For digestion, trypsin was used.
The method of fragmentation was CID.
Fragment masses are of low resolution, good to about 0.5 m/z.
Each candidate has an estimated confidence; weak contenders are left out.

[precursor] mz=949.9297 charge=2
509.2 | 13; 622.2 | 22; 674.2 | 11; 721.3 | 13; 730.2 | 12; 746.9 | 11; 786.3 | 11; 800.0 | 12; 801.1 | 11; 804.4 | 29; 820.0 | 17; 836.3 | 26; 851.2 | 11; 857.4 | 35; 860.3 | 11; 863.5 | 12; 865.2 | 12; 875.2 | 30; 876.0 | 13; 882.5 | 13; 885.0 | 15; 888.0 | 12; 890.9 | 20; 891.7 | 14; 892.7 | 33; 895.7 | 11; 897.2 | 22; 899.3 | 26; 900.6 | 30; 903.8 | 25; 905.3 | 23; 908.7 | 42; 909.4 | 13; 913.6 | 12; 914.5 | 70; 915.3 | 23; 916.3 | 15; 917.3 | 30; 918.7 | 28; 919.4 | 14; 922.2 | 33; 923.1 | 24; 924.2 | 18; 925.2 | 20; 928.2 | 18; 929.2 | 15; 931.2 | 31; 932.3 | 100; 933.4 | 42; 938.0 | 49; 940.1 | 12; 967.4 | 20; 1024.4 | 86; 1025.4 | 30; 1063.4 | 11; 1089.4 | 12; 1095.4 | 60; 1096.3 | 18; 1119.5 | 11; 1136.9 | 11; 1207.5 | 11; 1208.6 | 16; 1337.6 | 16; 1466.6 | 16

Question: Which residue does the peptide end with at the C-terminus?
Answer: The residue is lysine (K).

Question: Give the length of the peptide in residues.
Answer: 17 amino acid residues.

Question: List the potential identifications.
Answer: M(+15.99)TAIEELAGMDVLC(+57.02)SDK, 0.99

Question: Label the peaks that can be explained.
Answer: b9 = 932.3; y9 = 1024.4; y10 = 1095.4; b9 isotope = 933.4; b8-H2O = 857.4; b8 = 875.2; y9 isotope = 1025.4; b7 = 804.4; y7 = 836.3; y5 = 622.2; y8 = 967.4; y10 isotope = 1096.3; y12 = 1337.6; y13 = 1466.6; y11 = 1208.6; y6 = 721.3; y4 = 509.2; b10 = 1063.4; b7-H2O = 786.3

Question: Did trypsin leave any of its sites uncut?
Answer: No site was missed.

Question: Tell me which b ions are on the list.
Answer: b7, b8, b9 and b10.

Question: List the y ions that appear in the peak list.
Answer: y4, y5, y6, y7, y8, y9, y10, y11, y12 and y13.